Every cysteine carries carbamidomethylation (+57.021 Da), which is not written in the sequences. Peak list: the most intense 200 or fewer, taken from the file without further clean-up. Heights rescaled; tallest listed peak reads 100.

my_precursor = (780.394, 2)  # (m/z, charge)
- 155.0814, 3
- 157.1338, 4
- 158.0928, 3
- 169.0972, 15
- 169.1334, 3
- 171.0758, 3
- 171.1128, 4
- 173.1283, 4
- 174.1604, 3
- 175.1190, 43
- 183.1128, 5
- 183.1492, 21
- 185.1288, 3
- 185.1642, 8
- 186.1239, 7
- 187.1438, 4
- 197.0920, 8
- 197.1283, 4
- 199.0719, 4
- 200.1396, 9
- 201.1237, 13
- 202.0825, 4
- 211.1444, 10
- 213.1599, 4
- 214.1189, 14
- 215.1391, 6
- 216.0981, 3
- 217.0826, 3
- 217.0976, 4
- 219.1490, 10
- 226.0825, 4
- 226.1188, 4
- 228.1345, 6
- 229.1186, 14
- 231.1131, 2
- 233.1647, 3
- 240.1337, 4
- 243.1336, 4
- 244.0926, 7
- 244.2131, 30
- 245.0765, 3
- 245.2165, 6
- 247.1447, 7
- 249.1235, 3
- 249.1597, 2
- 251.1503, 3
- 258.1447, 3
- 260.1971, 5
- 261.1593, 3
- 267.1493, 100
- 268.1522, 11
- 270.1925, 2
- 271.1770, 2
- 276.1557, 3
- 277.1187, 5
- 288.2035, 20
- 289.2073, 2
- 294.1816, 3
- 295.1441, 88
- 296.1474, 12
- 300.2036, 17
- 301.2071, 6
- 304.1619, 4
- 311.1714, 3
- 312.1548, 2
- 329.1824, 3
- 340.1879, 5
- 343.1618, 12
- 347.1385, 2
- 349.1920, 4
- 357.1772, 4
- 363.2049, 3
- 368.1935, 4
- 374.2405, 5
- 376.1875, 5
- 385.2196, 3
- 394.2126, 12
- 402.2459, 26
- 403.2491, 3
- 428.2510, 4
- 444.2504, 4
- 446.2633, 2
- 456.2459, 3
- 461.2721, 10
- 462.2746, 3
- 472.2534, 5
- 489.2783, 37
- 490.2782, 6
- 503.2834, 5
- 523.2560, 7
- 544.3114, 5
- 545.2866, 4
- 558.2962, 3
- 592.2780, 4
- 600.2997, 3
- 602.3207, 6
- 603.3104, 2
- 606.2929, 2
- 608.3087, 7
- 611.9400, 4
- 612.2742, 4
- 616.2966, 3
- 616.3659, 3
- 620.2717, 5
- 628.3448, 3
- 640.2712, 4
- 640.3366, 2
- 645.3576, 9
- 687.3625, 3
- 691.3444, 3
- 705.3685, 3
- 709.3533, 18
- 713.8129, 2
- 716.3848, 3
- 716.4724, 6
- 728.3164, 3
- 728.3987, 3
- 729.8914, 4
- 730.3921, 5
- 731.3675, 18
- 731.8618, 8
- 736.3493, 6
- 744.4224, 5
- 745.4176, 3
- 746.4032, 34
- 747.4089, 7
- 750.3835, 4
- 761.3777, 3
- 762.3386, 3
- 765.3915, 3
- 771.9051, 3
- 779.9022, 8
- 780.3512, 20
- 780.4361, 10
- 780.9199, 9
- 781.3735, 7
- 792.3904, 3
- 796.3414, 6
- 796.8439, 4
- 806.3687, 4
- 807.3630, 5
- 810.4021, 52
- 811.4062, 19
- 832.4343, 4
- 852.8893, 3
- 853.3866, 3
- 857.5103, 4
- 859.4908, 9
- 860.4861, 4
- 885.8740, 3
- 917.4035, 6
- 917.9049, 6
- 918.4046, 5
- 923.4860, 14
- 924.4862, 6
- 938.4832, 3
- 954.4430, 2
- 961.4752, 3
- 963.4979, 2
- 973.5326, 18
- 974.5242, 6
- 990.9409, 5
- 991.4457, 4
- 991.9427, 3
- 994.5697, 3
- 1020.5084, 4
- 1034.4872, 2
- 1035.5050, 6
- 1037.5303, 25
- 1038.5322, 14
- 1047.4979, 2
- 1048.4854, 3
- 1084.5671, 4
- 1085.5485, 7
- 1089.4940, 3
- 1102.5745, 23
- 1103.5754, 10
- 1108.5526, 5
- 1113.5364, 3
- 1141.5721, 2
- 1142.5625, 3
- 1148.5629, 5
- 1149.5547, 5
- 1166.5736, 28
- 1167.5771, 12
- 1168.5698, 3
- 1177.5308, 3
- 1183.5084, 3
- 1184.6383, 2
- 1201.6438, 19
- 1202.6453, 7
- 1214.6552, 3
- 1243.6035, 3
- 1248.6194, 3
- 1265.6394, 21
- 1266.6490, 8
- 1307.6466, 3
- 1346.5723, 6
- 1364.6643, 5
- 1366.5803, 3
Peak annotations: y2 260.1971, y3 374.2405, y4 461.2721, y5 608.3087, y6 709.3533, y7 810.4021, y8 923.4860, y9 1037.5303, y10 1166.5736, y11 1265.6394, b2 295.1441, b3 394.2126, b4 523.2560, b6 750.3835, y4-NH3 444.2504, y5-CH4SO 544.3114, y6-CH4SO 645.3576, y6-H2O 691.3444, y7-CH4SO 746.4032, y7-H2O 792.3904, y8-CH4SO 859.4908, y9-CH4SO 973.5326, y9-NH3 1020.5084, y10-CH4SO 1102.5745, y10-H2O 1148.5629, y10-NH3 1149.5547, y11-CH4SO 1201.6438, y11-NH3 1248.6194, b5-NH3 620.2717, a2 267.1493, internal NIT-H2O 311.1714, internal NIT 329.1824, internal VEN 343.1618, internal ENI 357.1772, internal FVE 376.1875, internal VENI 456.2459, a2 M+1 268.1522, b2 M+1 296.1474, y4 M+1 462.2746, y7-CH4SO M+1 747.4089, y7 M+1 811.4062, y8 M+1 924.4862, y9 M+1 1038.5322, y10-CH4SO M+1 1103.5754, y10 M+1 1167.5771, y11-CH4SO M+1 1202.6453, y11 M+1 1266.6490
Proposed sequence: FFVENITTM(ox)SNLK
Match probability: 99%
Molecular formula: C70H110N16O22S | Calculated monoisotopic mass: 1558.7701 Da | Explained intensity: 44% | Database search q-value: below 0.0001 | Protein's organism: Entamoeba histolytica | Neutral mass: 1558.773 Da | Residues the ladder does not order: L12-K13
Probably mixed in: VPGAQFESEIGGLEK/2 at m/z 780.90, with b2 197.1283, y2 276.1557, y4 446.2633, y5 503.2834, y6 616.3659, y10 1108.5526, y12 1307.6466, y13 1364.6643

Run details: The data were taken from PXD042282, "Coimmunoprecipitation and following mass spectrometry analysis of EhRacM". The sample comes from Entamoeba histolytica HM-1:IMSS. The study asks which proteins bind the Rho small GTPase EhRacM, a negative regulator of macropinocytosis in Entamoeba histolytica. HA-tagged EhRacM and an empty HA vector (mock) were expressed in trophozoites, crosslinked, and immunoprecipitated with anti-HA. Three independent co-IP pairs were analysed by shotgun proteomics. Proteins were subjected to digestion with trypsin. Analysis was carried out on Orbitrap Fusion Lumos.